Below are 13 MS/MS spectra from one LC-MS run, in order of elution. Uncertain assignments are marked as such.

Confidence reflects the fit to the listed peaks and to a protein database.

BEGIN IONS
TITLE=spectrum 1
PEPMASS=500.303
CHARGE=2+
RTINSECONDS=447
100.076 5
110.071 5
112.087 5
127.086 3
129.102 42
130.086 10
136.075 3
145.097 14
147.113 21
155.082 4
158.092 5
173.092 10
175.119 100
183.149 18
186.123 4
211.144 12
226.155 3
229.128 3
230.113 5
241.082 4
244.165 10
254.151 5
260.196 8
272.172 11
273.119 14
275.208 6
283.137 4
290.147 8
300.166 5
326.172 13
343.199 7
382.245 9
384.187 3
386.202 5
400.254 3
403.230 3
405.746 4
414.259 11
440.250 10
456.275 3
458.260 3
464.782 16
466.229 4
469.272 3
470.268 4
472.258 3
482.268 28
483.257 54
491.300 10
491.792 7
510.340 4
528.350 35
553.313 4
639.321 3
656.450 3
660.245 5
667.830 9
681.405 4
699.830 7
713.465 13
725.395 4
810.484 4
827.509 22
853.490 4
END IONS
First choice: ATNGKPGVKK
Reliability: almost certain, 99%
Alternatives: none close
Monoisotopic mass: 998.5873 Da | Protein match: Pyruvate flavodoxin/ferredoxin oxidoreductase domain protein (Amuc_0799, B2UQ98) | Residues: 1032-1041 | Neutral mass: 998.591 Da | Peptide ends: one end was not made by the enzyme | Residues the ladder does not order: P6-V8
Peak assignments: [(129.10, "y1-H2O"), (130.09, "y1-NH3"), (145.10, "a2"), (147.11, "y1"), (155.08, "b2-H2O"), (173.09, "b2"), (254.15, "internal PGV"), (273.12, "internal TNG"), (275.21, "y2"), (300.17, "internal NGK"), (382.25, "internal KPGV"), (405.75, "y8-NH3 2+"), (414.26, "y8 2+"), (464.78, "y9 2+"), (491.30, "parent-H2O 2+"), (491.79, "parent-NH3 2+"), (528.35, "y5"), (656.45, "y6"), (713.47, "y7"), (725.40, "b8"), (810.48, "y8-NH3"), (827.51, "y8"), (853.49, "b9")]

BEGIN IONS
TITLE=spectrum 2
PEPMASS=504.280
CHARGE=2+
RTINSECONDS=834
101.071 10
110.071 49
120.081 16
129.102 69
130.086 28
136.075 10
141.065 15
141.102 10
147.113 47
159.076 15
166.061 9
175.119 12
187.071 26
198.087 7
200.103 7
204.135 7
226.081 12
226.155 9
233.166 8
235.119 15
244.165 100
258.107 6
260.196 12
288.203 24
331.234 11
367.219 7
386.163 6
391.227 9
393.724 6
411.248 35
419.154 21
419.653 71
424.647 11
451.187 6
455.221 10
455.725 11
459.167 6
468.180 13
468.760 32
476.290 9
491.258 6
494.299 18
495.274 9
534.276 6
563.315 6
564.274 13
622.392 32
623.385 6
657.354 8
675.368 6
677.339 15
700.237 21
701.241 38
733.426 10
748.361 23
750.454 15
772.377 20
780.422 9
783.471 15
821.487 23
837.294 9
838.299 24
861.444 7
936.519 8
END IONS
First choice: ADAQKYALK
Reliability: almost certain, 99%
Alternatives: none close
Monoisotopic mass: 1006.5447 Da | Protein match: Carboxyl transferase (Amuc_0201, B2UM96) | Residues: 112-120 | Neutral mass: 1006.545 Da | Peptide ends: one end was not made by the enzyme | Residues the ladder does not order: none
Peak assignments: [(101.07, "imm. Q"), (129.10, "y1-H2O"), (130.09, "y1-NH3"), (136.08, "imm. Y"), (147.11, "y1"), (159.08, "a2"), (187.07, "b2"), (258.11, "b3"), (260.20, "y2"), (331.23, "y3"), (367.22, "y6-NH3 2+"), (386.16, "b4"), (411.25, "y7 2+"), (468.76, "y8 2+"), (476.29, "y4-H2O"), (491.26, "internal AQKY"), (494.30, "y4"), (495.27, "parent-H2O 2+"), (622.39, "y5"), (733.43, "y6-NH3"), (748.36, "b7"), (750.45, "y6"), (821.49, "y7"), (861.44, "b8"), (936.52, "y8")]

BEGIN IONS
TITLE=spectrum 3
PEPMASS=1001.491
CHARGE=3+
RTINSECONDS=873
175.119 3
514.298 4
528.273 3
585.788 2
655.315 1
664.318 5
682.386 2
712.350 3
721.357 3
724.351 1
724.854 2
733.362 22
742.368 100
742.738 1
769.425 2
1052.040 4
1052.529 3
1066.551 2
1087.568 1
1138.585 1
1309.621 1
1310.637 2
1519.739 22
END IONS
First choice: (+26)-NNETENTAPATEAAAPAQAQQPATGGRGPR
Reliability: less likely, 30%
Alternatives: QEPQDLMGATKMVDEVREALPDGM(ox)GIR - less likely, 10%
Another sequence also explains some of the peaks.
Neutral mass: 3001.451 Da
Peak assignments under the best match: [(175.12, "y1"), (682.39, "y7-H2O"), (1052.04, "y22 2+"), (1087.57, "y23 2+")]

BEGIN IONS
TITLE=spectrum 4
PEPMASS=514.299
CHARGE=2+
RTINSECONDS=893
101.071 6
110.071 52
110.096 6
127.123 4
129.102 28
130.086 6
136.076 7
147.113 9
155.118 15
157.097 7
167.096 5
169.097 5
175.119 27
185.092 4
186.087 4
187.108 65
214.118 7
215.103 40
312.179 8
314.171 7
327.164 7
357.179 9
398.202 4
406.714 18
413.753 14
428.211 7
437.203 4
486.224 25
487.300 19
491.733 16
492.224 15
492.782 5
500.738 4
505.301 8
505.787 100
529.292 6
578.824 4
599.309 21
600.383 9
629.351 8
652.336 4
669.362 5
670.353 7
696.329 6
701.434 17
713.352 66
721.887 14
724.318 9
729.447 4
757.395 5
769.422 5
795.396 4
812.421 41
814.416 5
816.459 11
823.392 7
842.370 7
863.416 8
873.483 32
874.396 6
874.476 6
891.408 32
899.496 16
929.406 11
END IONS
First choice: (+26)-KGDTLGAIAR
Reliability: about even, 40%
Alternatives: none close
Neutral mass: 1026.583 Da
Peak assignments: [(127.12, "a1"), (155.12, "b1"), (175.12, "y1"), (327.16, "b3"), (428.21, "b4"), (487.30, "y5"), (505.30, "parent-H2O 2+"), (505.79, "parent-NH3 2+"), (600.38, "y6"), (652.34, "b7-NH3"), (669.36, "b7"), (701.43, "y7"), (816.46, "y8"), (873.48, "y9")]

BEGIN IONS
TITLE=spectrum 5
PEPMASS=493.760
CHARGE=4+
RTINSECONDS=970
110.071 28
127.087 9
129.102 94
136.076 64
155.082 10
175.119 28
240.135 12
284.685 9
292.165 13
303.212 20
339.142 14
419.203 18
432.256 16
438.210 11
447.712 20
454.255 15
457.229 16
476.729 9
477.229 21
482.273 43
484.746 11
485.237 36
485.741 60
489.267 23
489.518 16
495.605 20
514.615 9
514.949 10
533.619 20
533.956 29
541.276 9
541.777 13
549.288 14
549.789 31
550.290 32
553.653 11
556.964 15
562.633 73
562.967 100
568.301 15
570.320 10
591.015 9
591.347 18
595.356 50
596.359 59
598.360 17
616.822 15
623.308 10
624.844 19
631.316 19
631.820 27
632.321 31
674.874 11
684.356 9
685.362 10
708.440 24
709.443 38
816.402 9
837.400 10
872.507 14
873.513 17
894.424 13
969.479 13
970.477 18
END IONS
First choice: DGLSGGHVIKLGPGNDHAAR with an M+1 precursor
Reliability: almost certain, 99%
Alternatives: none close
Monoisotopic mass: 1970.0082 Da | Protein match: Phosphoribosylformimino-5-aminoimidazole carboxamide ribotide isomerase (Amuc_1457, B2UL06) | Residues: 50-69 | Neutral mass: 1971.011 Da (M+1 peak) | Residues the ladder does not order: D1-L3, H7-V8, K10-L11, P13-D16, H17-A19
Peak assignments: [(110.07, "imm. H"), (175.12, "y1"), (419.20, "y8 2+"), (447.71, "y9 2+"), (454.26, "y4"), (495.61, "y14 3+"), (514.62, "y15 3+"), (514.95, "y15 3+ M+1"), (533.62, "y16 3+"), (533.96, "y16 3+ M+1"), (562.63, "y17 3+"), (562.97, "y17 3+ M+1"), (568.30, "y11 2+"), (624.84, "y12 2+"), (837.40, "y8"), (894.42, "y9")]

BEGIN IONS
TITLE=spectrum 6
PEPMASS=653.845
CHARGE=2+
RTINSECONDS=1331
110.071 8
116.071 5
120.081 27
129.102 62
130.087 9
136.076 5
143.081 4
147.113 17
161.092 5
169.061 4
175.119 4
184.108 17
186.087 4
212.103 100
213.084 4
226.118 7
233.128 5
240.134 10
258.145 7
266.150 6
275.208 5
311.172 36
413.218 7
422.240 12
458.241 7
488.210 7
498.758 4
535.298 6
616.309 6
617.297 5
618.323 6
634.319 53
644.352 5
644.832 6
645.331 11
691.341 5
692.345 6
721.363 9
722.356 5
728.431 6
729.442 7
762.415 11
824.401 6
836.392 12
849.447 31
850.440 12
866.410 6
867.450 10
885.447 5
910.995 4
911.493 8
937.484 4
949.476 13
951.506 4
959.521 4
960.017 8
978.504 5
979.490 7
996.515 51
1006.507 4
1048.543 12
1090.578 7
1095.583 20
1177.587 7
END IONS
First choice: (+26)-ANVFSKPDFQK
Reliability: highly likely, 85%
Alternatives: none close
Monoisotopic mass: 1305.6717 Da | Protein match: Thioredoxin domain (Amuc_0147, B2ULU7) | Residues: 59-69 | Neutral mass: 1305.675 Da | Residues the ladder does not order: A1-N2, P7-D8, F9-Q10
Peak assignments: [(120.08, "imm. F"), (129.10, "y1-H2O"), (130.09, "y1-NH3"), (147.11, "y1"), (184.11, "a2"), (212.10, "b2"), (258.15, "y2-NH3"), (311.17, "b3"), (422.24, "y3"), (458.24, "b4"), (498.76, "y8 2+"), (616.31, "y5-H2O"), (617.30, "y5-NH3"), (634.32, "y5"), (644.83, "parent-H2O 2+"), (645.33, "parent-NH3 2+"), (762.42, "y6"), (849.45, "y7"), (885.45, "b8"), (978.50, "y8-H2O"), (979.49, "y8-NH3"), (996.52, "y8"), (1095.58, "y9")]

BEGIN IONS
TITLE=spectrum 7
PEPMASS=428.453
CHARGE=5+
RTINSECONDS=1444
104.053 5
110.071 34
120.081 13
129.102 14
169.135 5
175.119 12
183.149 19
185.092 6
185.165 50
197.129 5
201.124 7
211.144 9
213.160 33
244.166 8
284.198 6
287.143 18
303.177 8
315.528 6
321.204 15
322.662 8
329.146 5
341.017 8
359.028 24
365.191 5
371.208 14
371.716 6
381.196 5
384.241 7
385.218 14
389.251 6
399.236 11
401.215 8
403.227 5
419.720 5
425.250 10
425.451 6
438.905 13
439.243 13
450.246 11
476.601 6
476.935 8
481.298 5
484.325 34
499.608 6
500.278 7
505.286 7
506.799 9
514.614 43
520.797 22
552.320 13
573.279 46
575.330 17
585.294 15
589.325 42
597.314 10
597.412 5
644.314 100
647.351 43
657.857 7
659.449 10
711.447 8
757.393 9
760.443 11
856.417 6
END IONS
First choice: LRDVGLRTEHHLNLLT(-h2o)IR
Reliability: less likely, 30%
Alternatives: none close
Neutral mass: 2137.229 Da
Peak assignments: [(110.07, "imm. H"), (175.12, "y1"), (321.20, "y8 3+"), (365.19, "internal HLN"), (385.22, "b3"), (438.91, "b11 3+"), (439.24, "b11 3+ M+1"), (476.60, "b12 3+"), (476.94, "b12 3+ M+1"), (481.30, "y8 2+"), (484.33, "y4"), (514.61, "b13 3+"), (520.80, "b9 2+"), (589.33, "b10 2+"), (597.41, "y5"), (657.86, "b11 2+"), (711.45, "y6")]

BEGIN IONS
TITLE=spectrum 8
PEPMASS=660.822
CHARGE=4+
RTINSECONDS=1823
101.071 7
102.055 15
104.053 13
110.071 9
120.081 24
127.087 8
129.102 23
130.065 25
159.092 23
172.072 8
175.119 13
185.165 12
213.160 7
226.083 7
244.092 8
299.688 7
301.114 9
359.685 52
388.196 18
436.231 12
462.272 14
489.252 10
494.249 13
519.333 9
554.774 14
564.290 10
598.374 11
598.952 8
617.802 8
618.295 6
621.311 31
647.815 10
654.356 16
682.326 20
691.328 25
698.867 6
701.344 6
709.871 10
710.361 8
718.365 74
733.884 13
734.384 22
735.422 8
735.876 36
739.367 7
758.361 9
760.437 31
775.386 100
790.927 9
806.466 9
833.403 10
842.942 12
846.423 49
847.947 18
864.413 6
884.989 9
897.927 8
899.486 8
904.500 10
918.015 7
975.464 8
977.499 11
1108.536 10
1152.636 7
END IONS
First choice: NKNHPC(pam)VIMWSLGNEAGPGQNFR
Reliability: more likely than not, 70%
Alternatives: none close
Neutral mass: 2639.259 Da
Peak assignments: [(101.07, "imm. Q"), (102.06, "imm. E"), (104.05, "imm. M"), (110.07, "imm. H"), (120.08, "imm. F"), (159.09, "imm. W"), (172.07, "internal GN"), (175.12, "y1"), (185.17, "internal VI-CO"), (213.16, "internal VI"), (226.08, "internal NE-H2O"), (244.09, "internal NE"), (301.11, "internal GNE"), (359.69, "y6 2+"), (388.20, "y7 2+"), (436.23, "y3"), (489.25, "b8 2+"), (494.25, "b4"), (554.77, "b9 2+"), (564.29, "y4"), (598.95, "b15 3+"), (621.31, "y5"), (647.82, "b10 2+"), (682.33, "b11-H2O 2+"), (691.33, "b11 2+"), (718.37, "y6"), (758.36, "y7-NH3"), (775.39, "y7"), (833.40, "b14 2+"), (846.42, "y8"), (864.41, "b7"), (897.93, "b15 2+"), (975.46, "y9"), (977.50, "b8"), (1108.54, "b9")]

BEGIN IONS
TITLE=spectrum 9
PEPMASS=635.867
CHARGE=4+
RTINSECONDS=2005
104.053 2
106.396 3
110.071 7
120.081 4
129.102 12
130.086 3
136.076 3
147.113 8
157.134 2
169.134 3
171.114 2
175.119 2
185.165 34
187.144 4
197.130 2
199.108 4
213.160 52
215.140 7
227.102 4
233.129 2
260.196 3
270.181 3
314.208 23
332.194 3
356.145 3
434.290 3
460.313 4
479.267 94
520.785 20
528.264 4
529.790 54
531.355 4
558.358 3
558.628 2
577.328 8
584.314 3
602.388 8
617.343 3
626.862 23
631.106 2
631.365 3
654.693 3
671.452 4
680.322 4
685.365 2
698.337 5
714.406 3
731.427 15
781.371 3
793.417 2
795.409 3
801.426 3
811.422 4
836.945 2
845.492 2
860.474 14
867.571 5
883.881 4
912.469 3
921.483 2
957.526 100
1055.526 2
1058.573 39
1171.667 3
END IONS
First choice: ATNLHALEAALKSQHSPVILIAGGK with an M+1 precursor
Reliability: highly likely, 90%
Alternatives: none close
Monoisotopic mass: 2538.4282 Da | Protein match: UDP-N-acetylmuramoylalanine--D-glutamate ligase (murD, B2UPV8) | Residues: 316-340 | Neutral mass: 2539.439 Da (M+1 peak) | Residues the ladder does not order: A1-E8, A10-K12, S13-H15, P17-V18, A22-G24
Peak assignments: [(110.07, "imm. H"), (129.10, "y1-H2O"), (130.09, "y1-NH3"), (147.11, "y1"), (332.19, "y4"), (434.29, "y9 2+"), (558.36, "y6"), (617.34, "b12 2+"), (631.11, "parent-H2O 4+"), (631.37, "parent-NH3 4+"), (671.45, "y7"), (793.42, "b15 2+"), (836.95, "b16 2+"), (845.49, "y17 2+"), (867.57, "y9"), (921.48, "b9")]

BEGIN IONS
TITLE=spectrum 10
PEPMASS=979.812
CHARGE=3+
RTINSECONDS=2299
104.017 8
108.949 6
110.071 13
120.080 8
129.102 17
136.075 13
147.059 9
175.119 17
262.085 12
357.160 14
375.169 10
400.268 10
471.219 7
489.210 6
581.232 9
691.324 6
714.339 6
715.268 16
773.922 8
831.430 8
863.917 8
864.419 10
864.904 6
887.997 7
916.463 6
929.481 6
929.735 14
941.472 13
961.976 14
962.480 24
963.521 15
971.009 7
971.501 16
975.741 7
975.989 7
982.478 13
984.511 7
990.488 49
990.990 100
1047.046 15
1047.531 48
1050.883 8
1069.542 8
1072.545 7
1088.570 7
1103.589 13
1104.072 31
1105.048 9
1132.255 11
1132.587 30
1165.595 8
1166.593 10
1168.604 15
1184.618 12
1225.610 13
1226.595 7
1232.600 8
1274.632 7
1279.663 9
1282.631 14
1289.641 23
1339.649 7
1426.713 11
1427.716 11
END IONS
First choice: C(pam)SLNNELIGPVNWHGYQSALMNLHR
Reliability: more likely than not, 70%
Alternatives: none close
Neutral mass: 2936.414 Da
Peak assignments: [(110.07, "imm. H"), (136.08, "imm. Y"), (147.06, "a1"), (175.12, "y1"), (262.09, "b2"), (357.16, "b3-H2O"), (375.17, "b3"), (471.22, "internal LNNE"), (489.21, "b4"), (715.27, "b6-NH3"), (863.92, "y14 2+"), (864.42, "y14 2+ M+1"), (961.98, "y16 2+"), (962.48, "y16 2+ M+1"), (990.49, "y17 2+"), (990.99, "y17 2+ M+1"), (1069.54, "y9"), (1289.64, "y11"), (1426.71, "y12"), (1427.72, "y12 M+1")]

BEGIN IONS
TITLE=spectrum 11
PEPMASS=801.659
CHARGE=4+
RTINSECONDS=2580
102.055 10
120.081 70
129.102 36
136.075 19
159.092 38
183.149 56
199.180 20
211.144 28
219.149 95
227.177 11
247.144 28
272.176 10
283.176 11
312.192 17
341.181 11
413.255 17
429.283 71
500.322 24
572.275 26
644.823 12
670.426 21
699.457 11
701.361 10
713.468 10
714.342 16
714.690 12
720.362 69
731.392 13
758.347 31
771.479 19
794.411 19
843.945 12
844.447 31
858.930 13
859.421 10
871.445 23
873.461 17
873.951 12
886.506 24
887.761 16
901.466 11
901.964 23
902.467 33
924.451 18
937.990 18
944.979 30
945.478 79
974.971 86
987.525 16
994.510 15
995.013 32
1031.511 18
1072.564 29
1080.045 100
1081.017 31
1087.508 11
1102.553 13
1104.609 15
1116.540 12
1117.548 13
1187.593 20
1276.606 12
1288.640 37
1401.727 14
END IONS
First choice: LLWLQSEMDVVSDGSDGDR(cit)LAAMPDKILK
Reliability: less likely, 15%
Alternatives: LLWLQSEMDVVSDGSDGDRLAAMPDKILK with an M+1 precursor - less likely, 10%
A deamidated peptide is hard to tell from a heavier isotope of the unmodified one.
Neutral mass: 3202.607 Da
Peak assignments under the best match: [(102.06, "imm. E"), (129.10, "y1-H2O"), (159.09, "imm. W"), (199.18, "a2"), (227.18, "b2"), (413.26, "b3"), (713.47, "y6"), (844.45, "y16 2+"), (901.96, "y17 2+"), (902.47, "y17 2+ M+1"), (945.48, "y18 2+"), (995.01, "y19 2+"), (1116.54, "b9"), (1117.55, "b9 M+1"), (1401.73, "b12")]

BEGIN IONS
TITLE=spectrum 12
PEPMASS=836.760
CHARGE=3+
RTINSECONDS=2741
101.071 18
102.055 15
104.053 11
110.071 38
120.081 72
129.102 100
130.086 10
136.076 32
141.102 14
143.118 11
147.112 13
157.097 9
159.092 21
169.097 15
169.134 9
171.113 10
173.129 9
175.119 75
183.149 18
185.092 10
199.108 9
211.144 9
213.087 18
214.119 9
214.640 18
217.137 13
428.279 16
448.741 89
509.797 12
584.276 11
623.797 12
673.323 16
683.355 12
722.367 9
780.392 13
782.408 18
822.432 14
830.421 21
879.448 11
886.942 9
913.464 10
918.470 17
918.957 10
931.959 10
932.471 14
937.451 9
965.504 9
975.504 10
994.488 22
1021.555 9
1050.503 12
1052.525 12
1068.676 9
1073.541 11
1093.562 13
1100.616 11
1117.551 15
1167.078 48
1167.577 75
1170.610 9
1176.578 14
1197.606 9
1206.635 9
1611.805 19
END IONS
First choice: GVGMGRDYTIFSLVDGRVFFDR with an M+1 precursor
Reliability: highly likely, 90%
Alternatives: none close
Monoisotopic mass: 2506.2427 Da | Protein match: Large ribosomal subunit protein bL27 (rpmA, B2UNV3) | Residues: 50-71 | Neutral mass: 2507.258 Da (M+1 peak) | Residues the ladder does not order: G1-V2, M4-R6, D7-I10, F11-D15, G16-R17, F19-D21
Peak assignments: [(104.05, "imm. M"), (120.08, "imm. F"), (129.10, "a2"), (136.08, "imm. Y"), (157.10, "b2"), (175.12, "y1"), (214.12, "b3"), (448.74, "y7 2+"), (584.28, "y4"), (683.36, "y5"), (822.43, "y6-NH3"), (830.42, "parent-H2O 3+"), (879.45, "y7-NH3"), (975.50, "y16 2+"), (994.49, "y8-NH3"), (1050.50, "b10"), (1073.54, "y18-NH3 2+"), (1167.08, "b21 2+"), (1167.58, "y20-NH3 2+"), (1206.64, "y10-NH3"), (1611.81, "b15")]

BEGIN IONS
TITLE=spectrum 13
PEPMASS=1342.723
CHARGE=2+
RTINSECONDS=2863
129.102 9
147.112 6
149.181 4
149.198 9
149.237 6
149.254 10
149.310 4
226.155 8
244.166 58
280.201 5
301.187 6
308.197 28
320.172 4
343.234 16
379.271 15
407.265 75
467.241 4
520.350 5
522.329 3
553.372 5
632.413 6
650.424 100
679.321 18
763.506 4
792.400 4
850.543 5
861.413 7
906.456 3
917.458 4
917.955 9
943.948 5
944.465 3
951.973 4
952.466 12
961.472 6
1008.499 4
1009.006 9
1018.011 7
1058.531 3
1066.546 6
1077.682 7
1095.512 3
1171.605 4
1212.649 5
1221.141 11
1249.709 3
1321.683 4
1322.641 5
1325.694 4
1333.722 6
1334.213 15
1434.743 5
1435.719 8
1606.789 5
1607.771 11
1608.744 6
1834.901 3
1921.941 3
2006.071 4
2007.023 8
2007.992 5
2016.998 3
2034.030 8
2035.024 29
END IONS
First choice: YRFPDIN(deam)GMNLLGDNISLPPIVPK
Reliability: less likely, 30%
Alternatives: YRFPDINGMN(deam)LLGDNISLPPIVPK - less likely, 20%
These differ only in where the modification sits.
Neutral mass: 2683.431 Da
Peak assignments under the best match: [(129.10, "y1-H2O"), (147.11, "y1"), (226.16, "y2-H2O"), (244.17, "y2"), (308.20, "internal LPP"), (320.17, "b2"), (343.23, "y3"), (407.27, "internal PPIV"), (467.24, "b3"), (553.37, "y5"), (650.42, "y6"), (679.32, "b5"), (763.51, "y7"), (792.40, "b6"), (850.54, "y8"), (861.41, "b15 2+"), (917.96, "b16 2+"), (952.47, "b17-H2O 2+"), (961.47, "b17 2+"), (1009.01, "b18-H2O 2+"), (1018.01, "b18 2+"), (1066.55, "b19 2+"), (1077.68, "y10"), (1095.51, "b9"), (1171.61, "b21 2+"), (1212.65, "b22-NH3 2+"), (1221.14, "b22 2+"), (1249.71, "y12"), (1322.64, "b11"), (1333.72, "parent-H2O 2+"), (1334.21, "parent-NH3 2+"), (1435.72, "b12"), (1607.77, "b14"), (1834.90, "b16"), (1921.94, "b17"), (2006.07, "y19"), (2007.02, "a18"), (2017.00, "b18-H2O"), (2035.02, "b18")]

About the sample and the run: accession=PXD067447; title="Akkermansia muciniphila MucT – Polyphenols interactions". The biological source of the sample is Akkermansia muciniphila ATCC BAA-835. Enzyme: trypsin. Instrument: Orbitrap Exploris 480, HCD.